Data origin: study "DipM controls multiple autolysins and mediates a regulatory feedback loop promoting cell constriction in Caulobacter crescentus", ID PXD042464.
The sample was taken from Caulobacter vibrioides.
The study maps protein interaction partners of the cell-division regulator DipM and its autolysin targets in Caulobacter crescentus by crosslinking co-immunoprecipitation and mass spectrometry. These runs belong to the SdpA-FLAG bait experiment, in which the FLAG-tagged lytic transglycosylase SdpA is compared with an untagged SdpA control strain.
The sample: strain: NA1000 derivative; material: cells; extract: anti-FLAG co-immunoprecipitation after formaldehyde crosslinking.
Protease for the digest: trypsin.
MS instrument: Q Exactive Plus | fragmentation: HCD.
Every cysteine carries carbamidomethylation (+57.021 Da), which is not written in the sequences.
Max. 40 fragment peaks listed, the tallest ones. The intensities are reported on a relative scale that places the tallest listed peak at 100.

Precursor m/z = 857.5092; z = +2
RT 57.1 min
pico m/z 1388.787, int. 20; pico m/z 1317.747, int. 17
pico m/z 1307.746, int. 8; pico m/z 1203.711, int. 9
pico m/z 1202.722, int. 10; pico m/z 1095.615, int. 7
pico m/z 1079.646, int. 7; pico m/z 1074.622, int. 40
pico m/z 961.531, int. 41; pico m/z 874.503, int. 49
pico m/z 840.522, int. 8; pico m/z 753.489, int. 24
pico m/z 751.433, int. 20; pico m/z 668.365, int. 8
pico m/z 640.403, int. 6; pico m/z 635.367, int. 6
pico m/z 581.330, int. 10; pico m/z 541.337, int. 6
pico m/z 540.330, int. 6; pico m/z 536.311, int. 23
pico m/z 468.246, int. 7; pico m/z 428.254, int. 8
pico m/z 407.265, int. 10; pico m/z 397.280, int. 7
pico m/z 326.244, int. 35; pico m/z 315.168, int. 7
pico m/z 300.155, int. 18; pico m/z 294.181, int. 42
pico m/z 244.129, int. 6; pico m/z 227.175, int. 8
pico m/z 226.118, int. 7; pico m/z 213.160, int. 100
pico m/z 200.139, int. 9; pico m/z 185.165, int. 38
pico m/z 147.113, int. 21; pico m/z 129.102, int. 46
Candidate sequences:
1) VLIADKLSPAAVEIFK (confident)
Precursor mass error: -2.2 ppm | Intensity explained: 93% | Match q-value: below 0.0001 | From protein: D-3-phosphoglycerate dehydrogenase (CCNA_03322, A0A0H3CCT7) | Residues: 6-21 | Measured neutral mass: 1713.004 Da | Stretches of unproven order: V1-L2, P9-A11
Annotated peaks:
m/z 129.102: y1-18
m/z 147.113: y1
m/z 185.165: a2
m/z 213.160: b2
m/z 227.175: internal LI
m/z 244.129: internal DK
m/z 294.181: y2
m/z 300.155: internal IAD
m/z 315.168: internal ADK
m/z 326.244: b3
m/z 397.280: b4
m/z 407.265: y3
m/z 428.254: internal IADK
m/z 468.246: internal PAAVE
m/z 536.311: y4
m/z 540.330: b11^2
m/z 581.330: internal PAAVEI
m/z 635.367: y5
m/z 640.403: b6
m/z 751.433: y14^2
m/z 753.489: b7
m/z 840.522: b8
m/z 874.503: y8
m/z 961.531: y9
m/z 1074.622: y10
m/z 1079.646: b11
m/z 1202.722: y11
m/z 1307.746: b13
m/z 1317.747: y12
m/z 1388.787: y13